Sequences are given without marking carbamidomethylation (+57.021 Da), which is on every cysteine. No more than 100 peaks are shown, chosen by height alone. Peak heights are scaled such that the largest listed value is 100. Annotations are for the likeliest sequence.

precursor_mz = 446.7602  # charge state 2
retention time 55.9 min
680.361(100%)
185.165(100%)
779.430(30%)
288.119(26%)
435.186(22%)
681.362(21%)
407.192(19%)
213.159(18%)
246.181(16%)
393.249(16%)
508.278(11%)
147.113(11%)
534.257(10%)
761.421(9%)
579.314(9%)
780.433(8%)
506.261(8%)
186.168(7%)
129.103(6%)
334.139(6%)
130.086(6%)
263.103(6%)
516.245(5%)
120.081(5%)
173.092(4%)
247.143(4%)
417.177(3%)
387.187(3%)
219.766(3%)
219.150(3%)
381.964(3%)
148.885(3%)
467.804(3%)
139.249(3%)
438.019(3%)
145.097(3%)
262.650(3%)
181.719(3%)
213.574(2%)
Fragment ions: imm(F) (120.08); y1-H2O (129.10); y1-NH3 (130.09); internal-TA-CO (145.10); y1 (147.11); internal-TA (173.09); a2 (185.17); a2 13C (186.17); b2 (213.16); internal-FV-CO (219.15); y2 (246.18); internal-FV (247.14); internal-DF (263.10); internal-TAD (288.12); internal-ADF (334.14); internal-VTAD (387.19); y3 (393.25); internal-TADF (435.19); y4 (508.28); y5 (579.31); y6 (680.36); y6 13C (681.36); y7-H2O (761.42); y7 (779.43); y7 13C (780.43)
Top candidate: IVTADFVK
Probability: 0.99
Elemental formula: C42H69N9O12
Matched intensity: 86%
Precursor neutral mass: 891.506 Da
Cleavage: one end was not made by the enzyme

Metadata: The proteins had been digested by trypsin. Recorded with HCD fragmentation (instrument: Orbitrap Exploris 480).